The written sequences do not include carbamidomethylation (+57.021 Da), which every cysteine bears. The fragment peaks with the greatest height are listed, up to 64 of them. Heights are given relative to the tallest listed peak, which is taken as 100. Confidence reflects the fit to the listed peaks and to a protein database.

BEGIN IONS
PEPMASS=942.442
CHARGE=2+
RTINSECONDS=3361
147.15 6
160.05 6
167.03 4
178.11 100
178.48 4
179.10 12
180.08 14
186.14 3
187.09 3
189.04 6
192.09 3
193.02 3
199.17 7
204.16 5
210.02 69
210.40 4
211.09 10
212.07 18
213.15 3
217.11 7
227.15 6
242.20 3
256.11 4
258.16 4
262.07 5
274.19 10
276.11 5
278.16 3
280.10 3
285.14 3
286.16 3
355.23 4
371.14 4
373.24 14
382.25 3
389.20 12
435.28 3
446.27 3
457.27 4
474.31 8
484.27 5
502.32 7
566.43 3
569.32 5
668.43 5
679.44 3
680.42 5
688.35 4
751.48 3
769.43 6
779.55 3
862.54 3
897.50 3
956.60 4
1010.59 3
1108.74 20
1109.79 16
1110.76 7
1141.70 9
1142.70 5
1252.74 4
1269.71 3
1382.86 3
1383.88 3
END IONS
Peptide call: DTGDLLQGQMHDVTPEK (almost certain, 99%)
PTMs: none
Formula: C78H126N22O30S
Calculated mass: 1882.8731 Da
Backbone bonds with an ion: 12 of 16
Ion assignments: y1 at 147.15; y2 at 276.11; y3 at 373.24; y4 at 474.31; y6 at 688.35; y8 at 956.60; y10 at 1141.70; y11 at 1269.71; b2 at 217.11; b3 at 274.19; b4 at 389.20; b5 at 502.32; y2-H2O at 258.16; y3-H2O at 355.23; y4-NH3 at 457.27; b2-H2O at 199.17; b3-H2O at 256.11; b4-H2O at 371.14; b5-H2O at 484.27; a2 at 189.04; y10 13C at 1142.70

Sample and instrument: Proteins were subjected to digestion with trypsin. The technique used to fragment the peptides was HCD. MS2 resolution: low (0.5 m/z tolerance).